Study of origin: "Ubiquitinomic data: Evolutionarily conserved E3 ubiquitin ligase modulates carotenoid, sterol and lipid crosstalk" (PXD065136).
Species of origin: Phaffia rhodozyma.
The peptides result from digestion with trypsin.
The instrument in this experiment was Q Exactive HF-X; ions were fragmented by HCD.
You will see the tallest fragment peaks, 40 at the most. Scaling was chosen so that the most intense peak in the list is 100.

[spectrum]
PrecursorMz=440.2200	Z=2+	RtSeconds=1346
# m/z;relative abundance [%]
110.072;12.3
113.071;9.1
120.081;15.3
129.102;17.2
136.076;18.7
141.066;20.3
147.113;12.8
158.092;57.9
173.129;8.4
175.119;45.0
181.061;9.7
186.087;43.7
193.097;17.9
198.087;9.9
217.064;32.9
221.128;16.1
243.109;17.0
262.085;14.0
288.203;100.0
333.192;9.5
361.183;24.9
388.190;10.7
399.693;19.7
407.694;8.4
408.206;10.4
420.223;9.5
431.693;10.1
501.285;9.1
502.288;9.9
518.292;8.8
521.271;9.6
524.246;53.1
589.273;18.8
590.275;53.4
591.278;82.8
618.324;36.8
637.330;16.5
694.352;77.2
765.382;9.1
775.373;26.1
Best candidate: NAGLYGER
Certainty: secure, 99%
Modifications: none; Mass error: +0.9 ppm; Cleavages seen: 6 of 7; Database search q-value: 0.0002; Protein's organism: Phaffia rhodozyma; Residues the ladder does not order: G6-E7
Ions assigned: y6 at 694.352 | a2 at 158.092 | y4 at 524.246 | y1 at 175.119 | b2 at 186.087 | y3 at 361.183 | immonium Y at 136.076 | b3 at 243.109 | y5 at 637.330 | y7 at 765.382